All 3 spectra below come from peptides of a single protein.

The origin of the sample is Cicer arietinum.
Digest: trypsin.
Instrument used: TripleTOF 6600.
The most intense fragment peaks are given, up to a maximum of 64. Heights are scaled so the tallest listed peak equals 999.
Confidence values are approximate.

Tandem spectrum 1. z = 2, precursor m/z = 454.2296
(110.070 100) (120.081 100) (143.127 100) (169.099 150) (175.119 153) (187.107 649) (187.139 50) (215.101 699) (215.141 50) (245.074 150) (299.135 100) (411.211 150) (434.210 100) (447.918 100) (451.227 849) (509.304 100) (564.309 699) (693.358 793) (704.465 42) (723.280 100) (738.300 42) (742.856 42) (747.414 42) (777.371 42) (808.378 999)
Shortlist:
- VDEIFER, 99%
Ion assignments: 175.119 y1; 451.227 y3; 564.309 y4; 693.358 y5; 808.378 y6; 215.101 b2; 187.107 a2; 245.074 int DE; 120.081 imm(F)

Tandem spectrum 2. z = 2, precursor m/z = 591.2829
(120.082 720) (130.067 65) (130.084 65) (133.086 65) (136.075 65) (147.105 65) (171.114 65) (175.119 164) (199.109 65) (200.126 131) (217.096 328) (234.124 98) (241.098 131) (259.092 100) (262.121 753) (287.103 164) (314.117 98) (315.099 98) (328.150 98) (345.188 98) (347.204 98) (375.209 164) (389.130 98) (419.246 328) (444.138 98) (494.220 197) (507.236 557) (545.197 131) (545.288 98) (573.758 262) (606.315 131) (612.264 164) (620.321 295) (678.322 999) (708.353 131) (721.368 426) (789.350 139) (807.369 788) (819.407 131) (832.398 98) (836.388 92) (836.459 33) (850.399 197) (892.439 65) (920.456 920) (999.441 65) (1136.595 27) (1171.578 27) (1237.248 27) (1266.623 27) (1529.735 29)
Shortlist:
- FNLESGDIMR, 99%
Ion assignments: 175.119 y1; 419.246 y3; 678.322 y6; 807.369 y7; 920.456 y8; 262.121 b2; 375.209 b3; 789.350 y7-H2O; 234.124 a2; 347.204 a3; 389.130 int ESGD; 120.082 imm(F)

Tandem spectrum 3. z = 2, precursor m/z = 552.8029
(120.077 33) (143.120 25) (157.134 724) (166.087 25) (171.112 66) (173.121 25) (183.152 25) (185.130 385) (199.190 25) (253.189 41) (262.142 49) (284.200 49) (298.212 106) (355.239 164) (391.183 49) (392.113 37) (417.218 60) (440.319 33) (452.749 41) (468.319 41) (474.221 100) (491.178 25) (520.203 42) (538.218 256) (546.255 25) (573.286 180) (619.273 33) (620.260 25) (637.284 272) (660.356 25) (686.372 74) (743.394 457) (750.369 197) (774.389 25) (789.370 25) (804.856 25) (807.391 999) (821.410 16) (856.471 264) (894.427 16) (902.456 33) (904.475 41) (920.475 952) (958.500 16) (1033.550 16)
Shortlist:
- AIIGLVM[+15.9949]EDK, 99%
Ion assignments: 262.142 y2; 391.183 y3; 538.218 y4; 637.284 y5; 750.369 y6; 807.391 y7; 920.475 y8; 1033.550 y9; 185.130 b2; 298.212 b3; 355.239 b4; 468.319 b5; 958.500 b9; 474.221 y4-CH4SO; 520.203 y4-H2O; 573.286 y5-CH4SO; 619.273 y5-H2O; 620.260 y5-NH3; 686.372 y6-CH4SO; 743.394 y7-CH4SO; 789.370 y7-H2O; 902.456 y8-H2O; 157.134 a2; 143.120 int IG-CO; 171.112 int IG; 392.113 int M[+15.9949]ED; 417.218 int GLVM[+15.9949]; 491.178 int VM[+15.9949]ED

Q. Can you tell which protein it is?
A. Sucrose-binding protein-like (LOC101499776, A0A1S2XVJ8).

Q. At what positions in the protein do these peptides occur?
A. AIIGLVMEDK (155-164), FNLESGDIMR (168-177), VDEIFER (445-451).

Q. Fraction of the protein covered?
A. 27 of 470 amino acid residues (6%).